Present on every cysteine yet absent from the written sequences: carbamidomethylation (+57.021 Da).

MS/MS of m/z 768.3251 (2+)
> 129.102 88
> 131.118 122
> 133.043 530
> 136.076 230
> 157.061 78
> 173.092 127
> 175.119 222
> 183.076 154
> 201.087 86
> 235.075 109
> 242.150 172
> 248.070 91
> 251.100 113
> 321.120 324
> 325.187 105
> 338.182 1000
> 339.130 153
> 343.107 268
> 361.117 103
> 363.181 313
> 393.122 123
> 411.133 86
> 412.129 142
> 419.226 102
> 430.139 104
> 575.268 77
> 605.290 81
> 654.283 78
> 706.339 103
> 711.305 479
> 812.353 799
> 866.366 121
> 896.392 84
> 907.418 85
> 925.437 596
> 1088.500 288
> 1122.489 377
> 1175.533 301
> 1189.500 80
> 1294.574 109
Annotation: y1+ 175.119; y2+ 338.182; y5+ 654.283; y6+ 711.305; y7+ 812.353; y8+ 925.437; y9+ 1088.500; y10+ 1175.533; b2+ 201.087; b3+ 361.117; y8-H2O+ 907.418; b2-H2O+ 183.076; b3-H2O+ 343.107; b4-H2O+ 430.139; a2+ 173.092; int(CS) 248.070; int(CSY-H2O) 393.122; int(CSY) 411.133; imm. C(cam) 133.043; imm. Y 136.076
Possible sequences:
1. EACSYLTGSNDYR: 0.99
PTMs: only the fixed ones
Elemental formula: C63H94N18O25S
Theoretical neutral mass: 1534.6358 Da
Matched intensity: 67%
Bonds covered: 9 of 12
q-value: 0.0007

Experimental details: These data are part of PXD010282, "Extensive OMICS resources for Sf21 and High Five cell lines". Species in the dataset: Spodoptera frugiperda and Trichoplusia ni. The proteins had been digested by trypsin. Note that fragments of known charge are reported as if singly charged.